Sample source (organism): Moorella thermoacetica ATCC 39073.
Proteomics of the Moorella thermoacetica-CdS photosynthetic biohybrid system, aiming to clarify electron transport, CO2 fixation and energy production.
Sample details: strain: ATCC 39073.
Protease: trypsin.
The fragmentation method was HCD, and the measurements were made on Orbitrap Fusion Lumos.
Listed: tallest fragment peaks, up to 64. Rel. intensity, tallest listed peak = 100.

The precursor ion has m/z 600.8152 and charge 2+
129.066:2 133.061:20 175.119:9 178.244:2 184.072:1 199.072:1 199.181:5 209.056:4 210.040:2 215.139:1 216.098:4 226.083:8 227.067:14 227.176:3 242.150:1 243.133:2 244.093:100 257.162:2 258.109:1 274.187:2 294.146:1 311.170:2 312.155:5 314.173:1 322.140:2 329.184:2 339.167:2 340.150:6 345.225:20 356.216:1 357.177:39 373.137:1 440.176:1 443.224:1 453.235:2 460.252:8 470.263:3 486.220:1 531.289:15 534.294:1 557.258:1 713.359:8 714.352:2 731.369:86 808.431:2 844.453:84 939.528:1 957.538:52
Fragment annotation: 175.119 = y1 +R, 274.187 = y2 +V, 345.225 = y3 +A, 460.252 = y4 +D, 531.289 = y5 +A, 731.369 = y7 +EA, 844.453 = y8 +L, 957.538 = y9 +L, 244.093 = b2 +DQ, 357.177 = b3 +L, 470.263 = b4 +L, 257.162 = y2-NH3, 443.224 = y4-NH3, 713.359 = y7-H2O, 939.528 = y9-H2O, 534.294 = y10-H2O^2+, 226.083 = b2-H2O, 227.067 = b2-NH3, 339.167 = b3-H2O, 340.150 = b3-NH3, 453.235 = b4-NH3, 216.098 = a2, 329.184 = a3, 199.181 = internal LL-CO, 215.139 = internal LE-CO, 227.176 = internal LL, 242.150 = internal QL, 243.133 = internal LE, 258.109 = internal AAD, 314.173 = internal LEA, 356.216 = internal LLE
Putative IDs:
1) DQLLEAADAVR (confidence 99%)
PTMs: none
Precursor mass error: +1.0 ppm
Backbone bonds with an ion: 8 of 10
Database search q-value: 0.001